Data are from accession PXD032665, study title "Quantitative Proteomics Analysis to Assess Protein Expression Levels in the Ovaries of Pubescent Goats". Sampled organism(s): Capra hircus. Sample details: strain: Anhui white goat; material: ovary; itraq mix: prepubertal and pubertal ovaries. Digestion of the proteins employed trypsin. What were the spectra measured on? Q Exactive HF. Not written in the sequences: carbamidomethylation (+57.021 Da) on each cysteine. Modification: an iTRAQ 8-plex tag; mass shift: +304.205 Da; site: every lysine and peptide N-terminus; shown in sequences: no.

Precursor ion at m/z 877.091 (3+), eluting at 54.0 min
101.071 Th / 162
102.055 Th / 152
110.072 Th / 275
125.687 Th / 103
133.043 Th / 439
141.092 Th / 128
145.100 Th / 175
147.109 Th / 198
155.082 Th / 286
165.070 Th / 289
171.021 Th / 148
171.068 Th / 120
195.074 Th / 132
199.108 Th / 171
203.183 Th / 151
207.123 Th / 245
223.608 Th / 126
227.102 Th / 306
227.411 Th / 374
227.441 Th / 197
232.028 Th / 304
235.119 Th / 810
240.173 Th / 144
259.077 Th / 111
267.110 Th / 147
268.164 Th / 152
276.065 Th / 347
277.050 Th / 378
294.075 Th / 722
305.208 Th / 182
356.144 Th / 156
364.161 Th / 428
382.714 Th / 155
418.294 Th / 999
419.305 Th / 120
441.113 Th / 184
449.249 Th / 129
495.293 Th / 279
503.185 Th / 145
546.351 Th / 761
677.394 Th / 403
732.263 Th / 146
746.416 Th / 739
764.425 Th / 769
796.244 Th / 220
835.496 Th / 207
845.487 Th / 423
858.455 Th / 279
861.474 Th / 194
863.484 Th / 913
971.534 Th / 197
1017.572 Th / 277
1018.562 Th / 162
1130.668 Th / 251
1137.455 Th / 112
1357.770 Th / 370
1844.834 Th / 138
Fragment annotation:
y2 +CD 294.075
y3 +M[+15.9949] 441.113
y6 +PEE 796.244
b1 +L 418.294
b2 +Q 546.351
b3 +M 677.394
b4 +S 764.425
b5 +V 863.484
b7 +PG 1017.572
b8 +I 1130.668
b10 +LN 1357.770
y2-H2O 276.065
b4-H2O 746.416
b5-H2O 845.487
a5 835.496
PG internal 155.082
PE-CO internal 199.108
PH-CO internal 207.123
PE internal 227.102
PH internal 235.119
HE internal 267.110
PGI internal 268.164
PEE internal 356.144
PHE internal 364.161
PGILN internal 495.293
imm. Q 101.071
imm. E 102.055
imm. H 110.072
imm. C(cam) 133.043
Ranking:
* LQMSVPGILNPHEIPEEM[+15.9949]CD, 0.99
Modifications: oxidation on M18; Calculated monoisotopic mass: 2628.2541 Da; Intensity explained: 70%; Measured neutral mass: 2628.251 Da